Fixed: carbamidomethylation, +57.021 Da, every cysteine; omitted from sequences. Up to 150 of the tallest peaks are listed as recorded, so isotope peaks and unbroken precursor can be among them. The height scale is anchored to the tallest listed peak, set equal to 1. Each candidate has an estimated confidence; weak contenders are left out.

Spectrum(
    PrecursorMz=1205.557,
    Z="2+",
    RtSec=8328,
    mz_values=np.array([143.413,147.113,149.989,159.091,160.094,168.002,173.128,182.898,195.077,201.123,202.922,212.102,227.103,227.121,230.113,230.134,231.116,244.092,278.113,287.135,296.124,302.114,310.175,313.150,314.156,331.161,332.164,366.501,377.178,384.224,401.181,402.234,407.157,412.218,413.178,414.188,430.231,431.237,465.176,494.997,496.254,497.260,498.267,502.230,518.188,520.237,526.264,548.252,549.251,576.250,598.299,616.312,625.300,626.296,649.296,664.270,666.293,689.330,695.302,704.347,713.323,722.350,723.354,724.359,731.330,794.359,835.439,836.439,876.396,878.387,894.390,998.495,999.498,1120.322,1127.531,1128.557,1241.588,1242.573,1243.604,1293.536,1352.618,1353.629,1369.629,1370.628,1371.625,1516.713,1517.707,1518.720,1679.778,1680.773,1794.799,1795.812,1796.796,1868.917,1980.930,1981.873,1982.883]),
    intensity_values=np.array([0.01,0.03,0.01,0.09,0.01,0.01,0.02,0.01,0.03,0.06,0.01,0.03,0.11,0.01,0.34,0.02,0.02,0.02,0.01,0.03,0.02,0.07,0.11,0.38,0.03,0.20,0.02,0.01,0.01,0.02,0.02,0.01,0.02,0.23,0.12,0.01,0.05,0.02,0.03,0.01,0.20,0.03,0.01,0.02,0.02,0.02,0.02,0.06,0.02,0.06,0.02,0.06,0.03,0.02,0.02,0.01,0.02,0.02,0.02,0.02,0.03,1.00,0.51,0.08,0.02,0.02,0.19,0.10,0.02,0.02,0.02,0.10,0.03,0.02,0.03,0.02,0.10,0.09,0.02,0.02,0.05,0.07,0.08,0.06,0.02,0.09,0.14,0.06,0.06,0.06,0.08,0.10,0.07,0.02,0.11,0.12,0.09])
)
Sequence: TQTVWDYFQNEYLPEWYK, 99%
Modified residues: none; Molecular formula: C116H152N24O33; Calculated monoisotopic mass: 2409.0954 Da; Explained intensity: 81%; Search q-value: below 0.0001; Observed mass: 2409.099 Da; Order taken from the database: T1-Q2
Assignments: y(1) 147.113, imm. W 159.091, imm. W 13C 160.094, int. TV-CO 173.128, int. TV 201.123, b(2)-H2O 212.102, int. PE 227.103, b(2) 230.113, b(2) 13C 231.116, int. NE 244.092, int. WD 302.114, y(2) 310.175, b(3)-H2O 313.150, b(3)-H2O 13C 314.156, b(3) 331.161, b(3) 13C 332.164, int. VWD 401.181, a(4) 402.234, int. NEY 407.157, b(4)-H2O 412.218, b(4) 430.231, b(4) 13C 431.237, int. WDY 465.176, y(3) 496.254, y(3) 13C 497.260, y(3) 13C2 498.267, int. TVWD 502.230, int. NEYL 520.237, int. LPEW 526.264, b(5)-H2O 598.299, b(5) 616.312, y(4) 625.300, y(5)-H2O 704.347, b(6)-H2O 713.323, y(5) 722.350, y(5) 13C 723.354, y(5) 13C2 724.359, b(6) 731.330, y(6) 835.439, y(6) 13C 836.439, b(7)-H2O 876.396, b(7) 894.390, y(7) 998.495, y(7) 13C 999.498, y(8) 1127.531, y(9) 1241.588, y(10)-NH3 1352.618, y(10)-NH3 13C 1353.629, y(10) 1369.629, y(10) 13C 1370.628, y(10) 13C2 1371.625, y(11) 1516.713, y(11) 13C 1517.707, y(11) 13C2 1518.720, y(12) 1679.778, y(12) 13C 1680.773, y(13) 1794.799, y(13) 13C 1795.812

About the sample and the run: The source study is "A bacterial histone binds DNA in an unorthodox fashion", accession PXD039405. The sample: organism: Bdellovibrio bacteriovorus; material: cells; extract: whole cell extract; method: Q Exactive, HCD, 120 min gradient. Digestion was done with trypsin. The method of fragmentation was HCD.